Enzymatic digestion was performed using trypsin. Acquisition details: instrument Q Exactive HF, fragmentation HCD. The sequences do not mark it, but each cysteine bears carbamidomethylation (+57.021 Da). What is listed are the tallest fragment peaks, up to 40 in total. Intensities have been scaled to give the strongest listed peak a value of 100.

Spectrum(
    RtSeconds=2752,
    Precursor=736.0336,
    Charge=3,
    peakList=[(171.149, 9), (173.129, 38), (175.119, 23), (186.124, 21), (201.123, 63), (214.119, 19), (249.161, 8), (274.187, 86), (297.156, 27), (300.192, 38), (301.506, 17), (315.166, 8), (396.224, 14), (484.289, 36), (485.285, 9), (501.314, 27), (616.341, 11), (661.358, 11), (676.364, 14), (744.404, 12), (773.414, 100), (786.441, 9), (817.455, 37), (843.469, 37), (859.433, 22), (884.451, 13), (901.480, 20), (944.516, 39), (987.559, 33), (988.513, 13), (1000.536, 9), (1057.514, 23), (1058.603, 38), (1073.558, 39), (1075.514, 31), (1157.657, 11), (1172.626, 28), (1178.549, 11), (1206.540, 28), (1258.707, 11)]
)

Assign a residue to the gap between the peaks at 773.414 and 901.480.
The spacing comes out at 128.066. That corresponds to glutamine (Q), residue mass 128.059.

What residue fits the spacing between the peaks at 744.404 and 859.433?
That is a gap of 115.029, so it matches aspartate (D) (residue mass 115.027).

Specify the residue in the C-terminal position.
Arginine, written R.

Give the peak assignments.
y1 at 175.12, y2 at 274.19, y6 at 676.36, y7 at 773.41, y8 at 901.48, y9 at 1000.54, b4 at 484.29, b6 at 744.40, b7 at 859.43, b9 at 1075.51, b10 at 1206.54, y8-NH3 at 884.45, a10 at 1178.55

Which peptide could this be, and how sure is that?
VRIDPYDESMVQPSSIDVR
ID confidence: 99%
Another precursor seems to contribute: SLVVETGGLDAGVVR, charge 2, m/z 736.41; its peaks: b2 at 201.12, b3 at 300.19, y5 at 501.31, y6 at 616.34, y9 at 843.47, y10 at 944.52, y11 at 1073.56, y12 at 1172.63